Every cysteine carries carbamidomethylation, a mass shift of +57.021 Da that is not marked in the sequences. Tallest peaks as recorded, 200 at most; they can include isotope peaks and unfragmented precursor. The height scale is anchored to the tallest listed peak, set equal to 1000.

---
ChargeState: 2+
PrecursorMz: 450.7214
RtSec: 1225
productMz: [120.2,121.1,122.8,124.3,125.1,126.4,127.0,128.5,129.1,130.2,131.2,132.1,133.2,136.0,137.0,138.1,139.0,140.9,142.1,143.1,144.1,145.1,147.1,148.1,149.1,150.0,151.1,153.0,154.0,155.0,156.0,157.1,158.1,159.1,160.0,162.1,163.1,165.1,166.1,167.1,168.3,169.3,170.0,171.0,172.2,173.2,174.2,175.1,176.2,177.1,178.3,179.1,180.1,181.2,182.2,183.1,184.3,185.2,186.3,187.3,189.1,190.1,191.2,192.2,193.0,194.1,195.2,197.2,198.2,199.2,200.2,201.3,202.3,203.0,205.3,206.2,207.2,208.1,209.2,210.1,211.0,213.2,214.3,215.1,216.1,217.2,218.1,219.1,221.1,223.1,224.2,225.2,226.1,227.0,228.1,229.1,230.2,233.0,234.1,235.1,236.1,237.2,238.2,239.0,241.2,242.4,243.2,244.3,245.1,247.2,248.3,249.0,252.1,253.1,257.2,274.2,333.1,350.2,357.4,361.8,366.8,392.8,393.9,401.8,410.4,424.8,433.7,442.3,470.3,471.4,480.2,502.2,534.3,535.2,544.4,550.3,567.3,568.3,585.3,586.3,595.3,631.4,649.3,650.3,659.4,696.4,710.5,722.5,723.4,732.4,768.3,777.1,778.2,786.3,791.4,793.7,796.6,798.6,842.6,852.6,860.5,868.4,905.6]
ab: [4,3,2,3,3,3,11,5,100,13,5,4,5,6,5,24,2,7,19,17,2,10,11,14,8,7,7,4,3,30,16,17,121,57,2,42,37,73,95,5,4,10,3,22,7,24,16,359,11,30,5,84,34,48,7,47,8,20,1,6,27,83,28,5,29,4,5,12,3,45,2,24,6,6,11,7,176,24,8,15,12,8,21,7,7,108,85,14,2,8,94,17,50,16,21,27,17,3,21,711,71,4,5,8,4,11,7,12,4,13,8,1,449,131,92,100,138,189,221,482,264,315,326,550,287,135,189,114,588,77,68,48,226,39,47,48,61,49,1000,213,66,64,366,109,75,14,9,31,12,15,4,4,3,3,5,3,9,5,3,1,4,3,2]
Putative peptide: NHDLM(ox)VR, secure, 99%
Modifications: oxidation on M5
Chemical formula: C36H61N13O12S
Explained intensity: 31%
Bonds covered: 6 of 6
Residues the ladder does not order: none
Peak identities: 158.1 is y1-NH3, 175.1 is y1, 224.2 is a2, 234.1 is b2-H2O, 235.1 is b2-NH3, 252.1 is b2, 257.2 is y2-NH3, 274.2 is y2, 350.2 is b3-NH3, 393.9 is y6 2+, 480.2 is b4, 534.3 is y4, 535.2 is y4 isotope, 631.4 is y5-H2O, 649.3 is y5, 650.3 is y5 isotope

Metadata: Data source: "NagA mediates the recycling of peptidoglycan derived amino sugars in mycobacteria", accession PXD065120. Material from Mycolicibacterium smegmatis was analysed. The sample: material: whole cells; medium: Middlebrook 7H9; time: mid-exponential phase (OD600 0.8); genotype: nagA deletion mutant. Protease used: trypsin. The mass spectrometer used for acquisition was Orbitrap Fusion. Low-resolution MS/MS; allow 0.5 m/z on fragment masses.